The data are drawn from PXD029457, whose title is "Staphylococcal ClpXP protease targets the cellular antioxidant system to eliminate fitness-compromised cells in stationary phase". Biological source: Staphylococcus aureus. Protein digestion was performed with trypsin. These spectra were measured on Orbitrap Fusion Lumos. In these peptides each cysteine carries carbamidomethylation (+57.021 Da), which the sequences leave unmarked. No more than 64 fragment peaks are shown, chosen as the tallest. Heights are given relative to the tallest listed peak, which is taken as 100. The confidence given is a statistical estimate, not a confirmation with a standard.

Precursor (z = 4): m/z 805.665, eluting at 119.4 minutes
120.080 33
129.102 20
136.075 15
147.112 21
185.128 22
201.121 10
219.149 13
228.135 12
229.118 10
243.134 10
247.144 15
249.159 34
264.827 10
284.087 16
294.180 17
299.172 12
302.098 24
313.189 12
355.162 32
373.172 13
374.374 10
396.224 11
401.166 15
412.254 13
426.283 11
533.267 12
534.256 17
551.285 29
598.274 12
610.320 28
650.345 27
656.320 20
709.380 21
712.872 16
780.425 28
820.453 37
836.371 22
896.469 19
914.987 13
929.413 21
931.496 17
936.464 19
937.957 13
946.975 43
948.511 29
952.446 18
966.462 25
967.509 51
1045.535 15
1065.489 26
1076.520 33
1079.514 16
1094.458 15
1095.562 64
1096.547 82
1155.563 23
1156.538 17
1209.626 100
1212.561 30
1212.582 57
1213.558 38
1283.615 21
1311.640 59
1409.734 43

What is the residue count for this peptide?
Number of residues: 28.

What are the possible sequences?
  FVEAQHSENLGVIAESVSLNFQK(+42.01)VQEFK - 0.90

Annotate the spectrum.
y1 at 147.112; y2 at 294.180; y4 at 551.285; y5 at 650.345; y6 at 820.453; y7 at 948.511; y8 at 1095.562; y9 at 1209.626; y11 at 1409.734; b2 at 247.144; b11 at 1212.561; b12 at 1311.640; b12²⁺ at 656.320; b13²⁺ at 712.872; y1-H2O at 129.102; y4-H2O at 533.267; y4-NH3 at 534.256; y7-NH3 at 931.496; b11-NH3²⁺ at 598.274; a2 at 219.149; Imm-F at 120.080; b11 M+1 at 1213.558

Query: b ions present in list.
b2, b11, b12 and b13.

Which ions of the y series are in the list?
y1, y2, y4, y5, y6, y7, y8, y9 and y11.